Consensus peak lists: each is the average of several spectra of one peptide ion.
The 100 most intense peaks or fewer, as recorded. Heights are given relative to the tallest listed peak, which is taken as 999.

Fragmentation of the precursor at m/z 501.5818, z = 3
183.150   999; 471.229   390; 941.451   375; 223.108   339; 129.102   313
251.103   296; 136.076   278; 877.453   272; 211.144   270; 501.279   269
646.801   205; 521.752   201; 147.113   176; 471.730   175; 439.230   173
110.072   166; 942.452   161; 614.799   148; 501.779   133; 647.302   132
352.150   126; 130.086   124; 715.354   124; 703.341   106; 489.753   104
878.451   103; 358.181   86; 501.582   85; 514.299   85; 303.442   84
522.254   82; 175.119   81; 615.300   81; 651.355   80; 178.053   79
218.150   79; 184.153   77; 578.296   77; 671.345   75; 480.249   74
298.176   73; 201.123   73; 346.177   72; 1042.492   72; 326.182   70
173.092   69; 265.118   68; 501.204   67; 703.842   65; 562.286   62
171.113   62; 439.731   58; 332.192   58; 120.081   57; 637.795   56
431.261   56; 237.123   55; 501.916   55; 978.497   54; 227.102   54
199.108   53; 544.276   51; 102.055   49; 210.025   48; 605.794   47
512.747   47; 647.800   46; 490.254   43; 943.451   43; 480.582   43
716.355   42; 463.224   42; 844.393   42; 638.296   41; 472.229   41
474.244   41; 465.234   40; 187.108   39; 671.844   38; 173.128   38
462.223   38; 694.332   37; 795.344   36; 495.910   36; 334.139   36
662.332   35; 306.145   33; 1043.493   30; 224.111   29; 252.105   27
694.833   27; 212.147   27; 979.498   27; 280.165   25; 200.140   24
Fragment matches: 147.113 -> y1, 218.150 -> y2, 332.192 -> y3, 431.261 -> y4, 578.296 -> y5, 715.354 -> y6, 358.181 -> y6++, 844.393 -> y7, 941.451 -> y8, 471.229 -> y8++, 1042.492 -> y9, 521.752 -> y9++, 646.801 -> y11++, 703.341 -> y12++, 211.144 -> b2, 298.176 -> b3, 562.286 -> b5, 463.224 -> b8++, 129.102 -> y1-H2O, 130.086 -> y1-NH3, 200.140 -> y2-H2O, 201.123 -> y2-NH3, 514.299 -> y5-CH4SO, 651.355 -> y6-CH4SO, 326.182 -> y6-CH4SO++, 877.453 -> y8-CH4SO, 439.230 -> y8-CH4SO++, 462.223 -> y8-H2O++, 978.497 -> y9-CH4SO, 489.753 -> y9-CH4SO++, 512.747 -> y9-H2O++, 614.799 -> y11-CH4SO++, 637.795 -> y11-H2O++, 671.345 -> y12-CH4SO++, 694.332 -> y12-H2O++, 280.165 -> b3-H2O, 544.276 -> b5-H2O, 183.150 -> a2, 480.249 -> precursor-CH4SO+++, 495.910 -> precursor-NH3+++, 501.582 -> precursor+++, 171.113 -> internal-TP-CO, 199.108 -> internal-TP, 223.108 -> internal-SY-CO, 227.102 -> internal-PE, 237.123 -> internal-YT-CO, 251.103 -> internal-SY, 265.118 -> internal-YT, 334.139 -> internal-SYT-H2O, 352.150 -> internal-SYT, 465.234 -> internal-LSYT, 102.055 -> E immonium, 110.072 -> H immonium, 136.076 -> Y immonium, 184.153 -> a2 iso1, 212.147 -> b2 iso1, 224.111 -> internal-SY-CO iso1, 252.105 -> internal-SY iso1, 439.731 -> y8-CH4SO++ iso1, 471.730 -> y8++ iso1, 472.229 -> y8++ iso2, 480.582 -> precursor-CH4SO+++ iso1, 490.254 -> y9-CH4SO++ iso1, 501.916 -> precursor+++ iso1, 522.254 -> y9++ iso1, 615.300 -> y11-CH4SO++ iso1, 638.296 -> y11-H2O++ iso1, 647.302 -> y11++ iso1, 647.800 -> y11++ iso2, 671.844 -> y12-CH4SO++ iso1, 694.833 -> y12-H2O++ iso1, 703.842 -> y12++ iso1, 716.355 -> y6 iso1, 878.451 -> y8-CH4SO iso1, 942.452 -> y8 iso1, 943.451 -> y8 iso2, 979.498 -> y9-CH4SO iso1, 1043.493 -> y9 iso1
Likeliest peptide: PLSYTPEHM(+15.99)VNAK - 0.99
Theoretical neutral mass: 1501.7235 Da | Residues whose order the peaks leave open: none

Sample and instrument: The material is from Escherichia coli. The fragmentation method was HCD.